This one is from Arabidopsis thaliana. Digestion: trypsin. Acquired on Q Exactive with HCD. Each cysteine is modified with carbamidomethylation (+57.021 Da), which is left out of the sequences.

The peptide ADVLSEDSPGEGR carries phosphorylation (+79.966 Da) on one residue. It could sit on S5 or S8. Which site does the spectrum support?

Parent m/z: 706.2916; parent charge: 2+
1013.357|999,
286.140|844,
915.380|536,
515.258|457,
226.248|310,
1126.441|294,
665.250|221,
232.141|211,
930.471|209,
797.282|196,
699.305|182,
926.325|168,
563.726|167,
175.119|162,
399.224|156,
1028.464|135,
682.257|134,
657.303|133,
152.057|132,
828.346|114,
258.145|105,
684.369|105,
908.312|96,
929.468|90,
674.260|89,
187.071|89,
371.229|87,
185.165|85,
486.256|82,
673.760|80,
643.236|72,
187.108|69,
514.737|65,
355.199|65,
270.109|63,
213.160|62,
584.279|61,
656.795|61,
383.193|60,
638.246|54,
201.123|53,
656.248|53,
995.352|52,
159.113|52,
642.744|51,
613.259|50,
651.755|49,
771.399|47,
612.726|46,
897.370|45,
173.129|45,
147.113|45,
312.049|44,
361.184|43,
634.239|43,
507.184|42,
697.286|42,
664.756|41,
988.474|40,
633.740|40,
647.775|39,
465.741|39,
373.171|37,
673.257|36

It is on S8, making the peptide ADVLSEDS[Phospho]PGEGR. The modification must be on S8, not on S5, to fit y6 at 682.257, y7 at 797.282 and y8 at 926.325.

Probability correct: 0.99
Peaks accounted for: 173.129 is LS-CO internal, 175.119 is y1, 185.165 is VL-CO internal, 187.071 is b2, 201.123 is LS internal, 213.160 is VL internal, 232.141 is y2, 258.145 is a3, 286.140 is b3, 361.184 is y3, 371.229 is a4, 399.224 is b4, 486.256 is b5, 507.184 is y9(2+), 514.737 is y10-H3PO4(2+), 515.258 is y5, 563.726 is y10(2+), 584.279 is y6-H3PO4, 613.259 is y11(2+), 657.303 is precursor-H3PO4(2+), 682.257 is y6, 697.286 is precursor-H2O(2+), 699.305 is y7-H3PO4, 797.282 is y7, 828.346 is y8-H3PO4, 908.312 is y8-H2O, 915.380 is y9-H3PO4, 926.325 is y8, 995.352 is y9-H2O, 1013.357 is y9, 1028.464 is y10-H3PO4, 1126.441 is y10